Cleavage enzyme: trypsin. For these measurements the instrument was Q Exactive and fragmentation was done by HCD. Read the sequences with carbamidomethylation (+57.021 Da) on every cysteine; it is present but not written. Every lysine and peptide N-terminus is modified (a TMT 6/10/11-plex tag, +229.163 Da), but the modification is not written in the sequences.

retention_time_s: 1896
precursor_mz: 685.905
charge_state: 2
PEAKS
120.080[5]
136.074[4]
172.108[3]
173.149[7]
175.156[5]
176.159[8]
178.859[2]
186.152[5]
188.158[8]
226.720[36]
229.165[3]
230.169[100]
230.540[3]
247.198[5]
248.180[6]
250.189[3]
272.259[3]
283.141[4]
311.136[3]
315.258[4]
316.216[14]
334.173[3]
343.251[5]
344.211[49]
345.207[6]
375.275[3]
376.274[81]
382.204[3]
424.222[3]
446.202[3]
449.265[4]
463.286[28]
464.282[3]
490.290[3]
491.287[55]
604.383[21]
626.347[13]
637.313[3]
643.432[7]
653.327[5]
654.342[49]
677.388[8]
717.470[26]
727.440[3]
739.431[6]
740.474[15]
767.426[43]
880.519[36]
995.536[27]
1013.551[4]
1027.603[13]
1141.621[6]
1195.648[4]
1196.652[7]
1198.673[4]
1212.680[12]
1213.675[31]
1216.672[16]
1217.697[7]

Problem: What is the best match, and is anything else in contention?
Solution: NFYLIDK
Certainty: fairly confident
Other candidates: NFYIEVK (doubtful)
The evidence is split between these peptides.

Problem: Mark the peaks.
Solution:
120.080,imm. F
136.074,imm. Y
230.169,intact tag
283.141,internal FY-CO
311.136,internal FY
316.216,a1
344.211,b1
376.274,y1
424.222,internal FYL
463.286,a2
464.282,a2 isotope
604.383,y3
626.347,a3
637.313,b3-NH3
654.342,b3
677.388,precursor-NH3^2
717.470,y4
739.431,a4
767.426,b4
880.519,b5
995.536,b6
1027.603,y6